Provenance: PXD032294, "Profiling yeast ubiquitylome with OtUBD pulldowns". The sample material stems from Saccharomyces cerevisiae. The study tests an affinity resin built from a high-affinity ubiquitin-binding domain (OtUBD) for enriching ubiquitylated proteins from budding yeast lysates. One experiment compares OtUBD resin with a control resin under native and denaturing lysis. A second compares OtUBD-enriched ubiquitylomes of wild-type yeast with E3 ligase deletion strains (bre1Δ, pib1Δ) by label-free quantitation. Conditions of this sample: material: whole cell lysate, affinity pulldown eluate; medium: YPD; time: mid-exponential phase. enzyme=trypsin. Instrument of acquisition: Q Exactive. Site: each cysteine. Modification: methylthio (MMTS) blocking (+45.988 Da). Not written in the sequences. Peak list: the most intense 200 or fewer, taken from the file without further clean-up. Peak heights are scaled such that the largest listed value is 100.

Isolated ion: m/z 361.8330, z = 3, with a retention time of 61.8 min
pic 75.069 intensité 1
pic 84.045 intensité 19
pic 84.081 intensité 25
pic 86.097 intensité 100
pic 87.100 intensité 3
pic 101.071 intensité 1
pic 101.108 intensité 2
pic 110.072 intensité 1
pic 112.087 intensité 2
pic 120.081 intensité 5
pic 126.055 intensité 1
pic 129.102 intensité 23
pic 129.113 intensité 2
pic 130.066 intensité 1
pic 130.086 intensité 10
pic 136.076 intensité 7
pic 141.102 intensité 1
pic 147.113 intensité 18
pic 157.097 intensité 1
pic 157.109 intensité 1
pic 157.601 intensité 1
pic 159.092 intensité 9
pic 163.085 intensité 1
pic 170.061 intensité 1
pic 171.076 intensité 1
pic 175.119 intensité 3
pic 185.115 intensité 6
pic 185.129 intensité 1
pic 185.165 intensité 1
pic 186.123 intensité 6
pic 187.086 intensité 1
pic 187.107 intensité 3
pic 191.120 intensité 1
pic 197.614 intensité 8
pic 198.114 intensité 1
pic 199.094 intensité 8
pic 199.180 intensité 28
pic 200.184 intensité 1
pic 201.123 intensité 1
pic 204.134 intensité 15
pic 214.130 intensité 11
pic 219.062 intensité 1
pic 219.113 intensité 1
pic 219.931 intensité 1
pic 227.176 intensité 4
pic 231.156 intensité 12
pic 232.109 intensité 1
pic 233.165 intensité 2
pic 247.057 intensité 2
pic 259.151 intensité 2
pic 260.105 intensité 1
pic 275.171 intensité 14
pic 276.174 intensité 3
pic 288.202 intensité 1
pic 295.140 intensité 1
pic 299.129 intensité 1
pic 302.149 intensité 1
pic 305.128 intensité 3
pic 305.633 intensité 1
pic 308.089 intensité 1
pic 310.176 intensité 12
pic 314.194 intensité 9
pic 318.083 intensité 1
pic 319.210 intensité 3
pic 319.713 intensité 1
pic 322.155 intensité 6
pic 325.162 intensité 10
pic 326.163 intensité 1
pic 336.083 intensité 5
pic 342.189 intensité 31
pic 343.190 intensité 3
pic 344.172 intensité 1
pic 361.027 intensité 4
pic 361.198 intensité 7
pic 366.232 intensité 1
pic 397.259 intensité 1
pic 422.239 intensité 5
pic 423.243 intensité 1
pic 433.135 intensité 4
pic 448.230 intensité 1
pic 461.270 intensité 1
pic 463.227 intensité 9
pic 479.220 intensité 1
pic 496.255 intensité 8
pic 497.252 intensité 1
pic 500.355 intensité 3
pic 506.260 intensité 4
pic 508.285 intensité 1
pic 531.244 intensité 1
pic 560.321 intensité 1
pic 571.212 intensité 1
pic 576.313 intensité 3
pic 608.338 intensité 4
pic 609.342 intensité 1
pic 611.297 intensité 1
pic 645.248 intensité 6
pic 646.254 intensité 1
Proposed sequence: RGQPCWYK (confidence 99%)
Formula: C48H70N14O11S2; Precursor mass error: -1.7 ppm; Intensity explained: 40%; Cleavages seen: 6 of 7; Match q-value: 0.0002; Source protein: Farnesyl pyrophosphate synthase (ERG20, P08524); Location: 110-117; Species: Saccharomyces cerevisiae; Observed mass: 1082.477 Da
Peak assignments:
- 84.045: imm. Q-NH3
- 84.081: imm. K-NH3
- 101.071: imm. Q
- 101.108: imm. K
- 112.087: imm. R-NH3
- 129.102: y1-H2O
- 129.113: a1
- 130.086: y1-NH3
- 136.076: imm. Y
- 147.113: y1
- 159.092: imm. W
- 163.085: b3-NH3++
- 214.130: b2
- 310.176: y2
- 314.194: a3
- 325.162: b3-NH3
- 326.163: b3-NH3 isotope
- 342.189: b3
- 343.190: b3 isotope
- 433.135: internal-PCW
- 496.255: y3
- 571.212: b5-NH3
- 645.248: y4
- 646.254: y4 isotope